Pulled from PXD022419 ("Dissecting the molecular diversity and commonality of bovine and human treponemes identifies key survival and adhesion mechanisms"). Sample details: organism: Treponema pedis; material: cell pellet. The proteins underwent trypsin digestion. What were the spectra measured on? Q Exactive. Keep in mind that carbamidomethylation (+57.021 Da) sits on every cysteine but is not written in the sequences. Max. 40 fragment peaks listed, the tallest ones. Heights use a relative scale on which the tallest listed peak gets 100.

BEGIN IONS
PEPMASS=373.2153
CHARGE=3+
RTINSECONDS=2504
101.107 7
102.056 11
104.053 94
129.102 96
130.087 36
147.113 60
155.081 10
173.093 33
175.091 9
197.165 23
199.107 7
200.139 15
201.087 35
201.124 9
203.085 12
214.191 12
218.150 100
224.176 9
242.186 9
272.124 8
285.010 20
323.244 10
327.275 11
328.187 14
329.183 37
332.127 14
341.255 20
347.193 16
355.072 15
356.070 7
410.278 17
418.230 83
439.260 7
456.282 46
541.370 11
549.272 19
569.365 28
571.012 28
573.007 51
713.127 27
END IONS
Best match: KLVDLMAEAK
Conf.: 99%
Other contenders: none close
Mods: none
Elemental formula: C49H88N12O15S
Calculated monoisotopic mass: 1116.6213 Da
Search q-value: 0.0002
Residues the ladder does not order: K1-L2
Ion assignments:
147.113: y1
218.150: y2
347.193: y3
418.230: y4
549.272: y5
242.186: b2
341.255: b3
456.282: b4
569.365: b5
129.102: y1-H2O
130.087: y1-NH3
200.139: y2-H2O
201.124: y2-NH3
329.183: y3-H2O
224.176: b2-H2O
323.244: b3-H2O
439.260: b4-NH3
101.107: a1
214.191: a2
541.370: a5
173.093: int. AE-CO
175.091: int. MA-CO
201.087: int. AE
203.085: int. MA
272.124: int. AEA
328.187: int. LVD
332.127: int. MAE
102.056: imm(E)
104.053: imm(M)